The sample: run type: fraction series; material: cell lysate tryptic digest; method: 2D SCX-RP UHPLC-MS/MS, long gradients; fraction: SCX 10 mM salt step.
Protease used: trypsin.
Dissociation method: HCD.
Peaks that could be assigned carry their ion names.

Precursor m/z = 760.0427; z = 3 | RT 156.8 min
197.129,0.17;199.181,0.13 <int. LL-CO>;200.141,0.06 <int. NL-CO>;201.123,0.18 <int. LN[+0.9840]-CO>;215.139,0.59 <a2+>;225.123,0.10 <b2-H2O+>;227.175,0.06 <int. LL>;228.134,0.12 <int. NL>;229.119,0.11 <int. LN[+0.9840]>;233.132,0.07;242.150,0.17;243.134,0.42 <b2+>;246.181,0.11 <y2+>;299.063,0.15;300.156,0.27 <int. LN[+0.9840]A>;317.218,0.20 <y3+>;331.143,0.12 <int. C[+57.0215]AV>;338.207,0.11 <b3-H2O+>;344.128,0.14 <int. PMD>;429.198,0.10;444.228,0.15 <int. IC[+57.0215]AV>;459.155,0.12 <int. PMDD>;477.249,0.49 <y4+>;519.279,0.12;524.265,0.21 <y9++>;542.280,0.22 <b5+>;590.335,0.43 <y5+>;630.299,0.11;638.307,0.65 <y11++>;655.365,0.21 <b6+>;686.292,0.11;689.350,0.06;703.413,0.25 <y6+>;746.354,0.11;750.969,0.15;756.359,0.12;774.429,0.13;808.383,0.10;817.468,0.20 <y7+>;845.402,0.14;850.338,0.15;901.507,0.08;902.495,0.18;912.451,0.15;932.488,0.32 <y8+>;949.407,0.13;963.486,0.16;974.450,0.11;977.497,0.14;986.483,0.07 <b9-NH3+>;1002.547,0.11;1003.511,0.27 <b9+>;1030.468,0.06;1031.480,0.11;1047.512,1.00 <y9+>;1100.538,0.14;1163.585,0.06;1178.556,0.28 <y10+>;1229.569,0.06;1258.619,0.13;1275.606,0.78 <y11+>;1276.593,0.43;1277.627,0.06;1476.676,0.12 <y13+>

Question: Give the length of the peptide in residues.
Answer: Length: 20 residues.

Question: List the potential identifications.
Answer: {"ELLN[+0.9840]ALFSNPMDDNLIC[+57.0215]AVK": "confident, 99%"}

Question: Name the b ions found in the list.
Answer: b2, b5, b6 and b9.

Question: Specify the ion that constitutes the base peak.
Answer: m/z 1047.512, ion y9+, the last 9 residues (DDNLICAVK), charge 1+.